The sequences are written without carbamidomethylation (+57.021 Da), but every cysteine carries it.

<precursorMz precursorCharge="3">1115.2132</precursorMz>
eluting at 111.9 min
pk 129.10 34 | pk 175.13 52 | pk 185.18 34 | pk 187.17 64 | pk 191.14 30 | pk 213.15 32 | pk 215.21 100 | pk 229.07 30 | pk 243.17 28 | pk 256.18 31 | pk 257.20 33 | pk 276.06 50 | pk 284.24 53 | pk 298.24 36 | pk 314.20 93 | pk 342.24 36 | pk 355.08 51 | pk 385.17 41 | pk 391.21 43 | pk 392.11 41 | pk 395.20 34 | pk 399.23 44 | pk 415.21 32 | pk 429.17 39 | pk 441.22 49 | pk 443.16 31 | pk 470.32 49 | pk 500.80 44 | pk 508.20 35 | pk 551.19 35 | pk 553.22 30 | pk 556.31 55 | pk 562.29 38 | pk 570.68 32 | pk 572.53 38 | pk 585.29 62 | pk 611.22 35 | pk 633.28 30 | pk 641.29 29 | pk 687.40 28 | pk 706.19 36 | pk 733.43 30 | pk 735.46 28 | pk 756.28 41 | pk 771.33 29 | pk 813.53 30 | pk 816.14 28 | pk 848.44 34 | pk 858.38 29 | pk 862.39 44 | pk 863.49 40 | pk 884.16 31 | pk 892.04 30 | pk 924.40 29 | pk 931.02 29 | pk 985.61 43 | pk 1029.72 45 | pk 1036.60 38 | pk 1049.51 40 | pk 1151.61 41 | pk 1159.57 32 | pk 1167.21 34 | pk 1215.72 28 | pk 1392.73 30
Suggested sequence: DVVLESAVTTIMDFEDSVAAVDADDKVLGYR
P(correct): 0.90
Alternative assignments: none
Molecular formula: C145H231N35O53S
Theoretical neutral mass: 3342.6177 Da
Share of listed intensity explained: 30%
Cleavages seen: 13 of 30
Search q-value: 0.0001
Protein's organism: Mycolicibacterium smegmatis
Neutral mass: 3342.618 Da
Order taken from the database: D1-V2, L4-E5, S6-V8, T10-D13, F14-V18, A19-V21, A23-D25, K26-V27, G29-Y30
Labelled peaks:
  175.13 y1
  187.17 a2
  215.21 b2
  314.20 b3
  395.20 y3
  508.20 y4
  556.31 b5
  733.43 y20-H2O³⁺
  735.46 y6
  771.33 y21-H2O³⁺
  813.53 b8
  924.40 y26-H2O³⁺
  985.61 y18²⁺
  1036.60 y9
  1151.61 y10
  1215.72 y22²⁺
  1392.73 y13

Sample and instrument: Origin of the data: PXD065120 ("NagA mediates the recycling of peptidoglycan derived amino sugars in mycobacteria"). The specimen is from Mycolicibacterium smegmatis. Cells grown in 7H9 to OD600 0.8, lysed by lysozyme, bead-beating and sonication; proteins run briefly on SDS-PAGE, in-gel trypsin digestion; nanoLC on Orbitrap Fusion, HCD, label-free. Recorded for this sample: material: whole cells; medium: Middlebrook 7H9; time: mid-exponential phase (OD600 0.8); genotype: nagA deletion mutant. Digest: trypsin. MS instrument: Orbitrap Fusion. Fragments were measured at unit resolution, so match them within 0.5 m/z.